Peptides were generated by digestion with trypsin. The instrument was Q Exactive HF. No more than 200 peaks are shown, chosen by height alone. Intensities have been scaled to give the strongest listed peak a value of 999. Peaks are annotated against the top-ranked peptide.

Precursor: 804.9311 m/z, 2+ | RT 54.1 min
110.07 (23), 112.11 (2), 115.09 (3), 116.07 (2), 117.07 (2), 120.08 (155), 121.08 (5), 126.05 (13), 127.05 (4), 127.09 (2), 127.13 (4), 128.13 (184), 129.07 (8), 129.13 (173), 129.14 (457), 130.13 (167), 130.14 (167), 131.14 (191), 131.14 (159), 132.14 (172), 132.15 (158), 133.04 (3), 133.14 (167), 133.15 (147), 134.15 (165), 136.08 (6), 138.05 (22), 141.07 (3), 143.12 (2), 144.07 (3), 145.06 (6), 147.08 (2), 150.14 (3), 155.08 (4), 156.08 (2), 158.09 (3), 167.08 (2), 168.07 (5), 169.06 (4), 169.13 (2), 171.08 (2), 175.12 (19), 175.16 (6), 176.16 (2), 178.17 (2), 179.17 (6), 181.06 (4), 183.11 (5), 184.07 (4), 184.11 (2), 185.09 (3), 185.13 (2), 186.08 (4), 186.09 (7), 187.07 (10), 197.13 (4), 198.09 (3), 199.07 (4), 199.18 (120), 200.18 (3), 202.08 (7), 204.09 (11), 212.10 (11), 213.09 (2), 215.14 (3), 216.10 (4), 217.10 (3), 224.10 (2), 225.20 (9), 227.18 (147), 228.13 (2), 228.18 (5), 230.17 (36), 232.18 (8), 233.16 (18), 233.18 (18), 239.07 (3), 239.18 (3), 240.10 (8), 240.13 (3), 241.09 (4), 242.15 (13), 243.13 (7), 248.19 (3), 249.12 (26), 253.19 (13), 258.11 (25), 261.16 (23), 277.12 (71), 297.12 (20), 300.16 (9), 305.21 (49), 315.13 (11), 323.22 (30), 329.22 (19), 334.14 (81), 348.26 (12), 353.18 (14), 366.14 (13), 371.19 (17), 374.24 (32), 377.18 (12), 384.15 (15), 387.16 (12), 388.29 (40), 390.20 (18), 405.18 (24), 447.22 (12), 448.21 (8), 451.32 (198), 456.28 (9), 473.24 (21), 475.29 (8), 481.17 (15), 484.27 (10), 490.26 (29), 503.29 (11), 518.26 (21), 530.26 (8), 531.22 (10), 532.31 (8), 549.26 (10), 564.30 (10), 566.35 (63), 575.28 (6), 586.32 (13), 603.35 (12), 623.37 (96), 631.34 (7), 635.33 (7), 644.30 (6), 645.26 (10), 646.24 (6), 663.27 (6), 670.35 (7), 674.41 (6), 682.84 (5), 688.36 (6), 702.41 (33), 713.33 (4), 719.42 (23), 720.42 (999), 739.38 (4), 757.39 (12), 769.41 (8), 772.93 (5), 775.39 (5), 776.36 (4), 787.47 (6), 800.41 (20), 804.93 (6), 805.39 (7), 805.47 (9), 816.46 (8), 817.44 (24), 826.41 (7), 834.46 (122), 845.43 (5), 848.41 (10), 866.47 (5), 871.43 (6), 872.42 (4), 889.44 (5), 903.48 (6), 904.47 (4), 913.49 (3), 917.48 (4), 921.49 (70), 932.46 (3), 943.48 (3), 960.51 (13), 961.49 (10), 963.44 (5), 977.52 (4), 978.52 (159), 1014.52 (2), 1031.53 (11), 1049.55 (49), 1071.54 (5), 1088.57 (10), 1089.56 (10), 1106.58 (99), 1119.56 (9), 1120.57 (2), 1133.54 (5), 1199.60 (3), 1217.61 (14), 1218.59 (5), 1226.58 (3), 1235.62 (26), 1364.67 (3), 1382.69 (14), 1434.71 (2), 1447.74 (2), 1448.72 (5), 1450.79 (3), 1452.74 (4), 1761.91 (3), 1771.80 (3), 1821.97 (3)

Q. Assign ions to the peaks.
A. int GS-28 = 117.07, imm(F) = 120.08, imm(F)+i = 121.08, int GS-18 = 127.05, int PG-28 = 127.09, reporter = 127.13, reporter = 128.13, int GA = 129.07, reporter = 129.13, reporter = 129.14, reporter = 130.13, reporter = 130.14, reporter = 131.14, reporter = 131.14, reporter = 132.14, reporter = 132.15, reporter = 133.14, reporter = 133.15, reporter = 134.15, int GS = 145.06, int PG = 155.08, int EG-18 = 169.06, int SN-18 = 184.07, int NP-28 = 184.11, int GAG = 186.09, int EG = 187.07, int AGS-18 = 198.09, a2 = 199.18, a2+i = 200.18, int SN = 202.08, int NP = 212.10, int AGS = 216.10, b2 = 227.18, b2+i = 228.18, int LF-28 = 233.16, int FE-28 = 249.12, int LF = 261.16, int FE = 277.12, cleaved tag = 305.21, int EGAG = 315.13, int FEG = 334.14, b3 = 374.24, int NPGD = 384.15, int LFE = 390.20, int FEGA = 405.18, int LFEG = 447.22, y1 = 451.32, a4 = 475.29, b4 = 503.29, y2 = 566.35, a6 = 603.35, y3 = 623.37, b6 = 631.34, b7-18 = 670.35, y11-18^2 = 682.84, b7 = 688.36, y4-18 = 702.41, y4 = 720.42, y12-18^2 = 739.38, b8-18 = 757.39, b8 = 775.39, precursor^2 = 804.93, y5-18 = 816.46, y5-17 = 817.44, y5 = 834.46, b9-18 = 871.43, b9-17 = 872.42, b9 = 889.44, y6-18 = 903.48, y6-17 = 904.47, y6 = 921.49, y7-18 = 960.51, y7-17 = 961.49, y7 = 978.52, y8 = 1049.55, y9-18 = 1088.57, y9-17 = 1089.56, y9 = 1106.58, y10-18 = 1217.61, y10-17 = 1218.59, y10 = 1235.62, y11-18 = 1364.67, y11 = 1382.69

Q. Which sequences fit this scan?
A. LLFEGAGSNPGDK(+304.21)
Chance of being right: 0.99

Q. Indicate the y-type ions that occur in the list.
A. y1, y2, y3, y4, y5, y6, y7, y8, y9, y10 and y11.

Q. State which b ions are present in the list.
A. b2, b3, b4, b6, b7, b8 and b9.

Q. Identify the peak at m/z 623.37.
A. Assignment for m/z 623.37: y3, i.e. the last 3 residues (GDK), charge 1+.

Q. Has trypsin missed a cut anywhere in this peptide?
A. None present.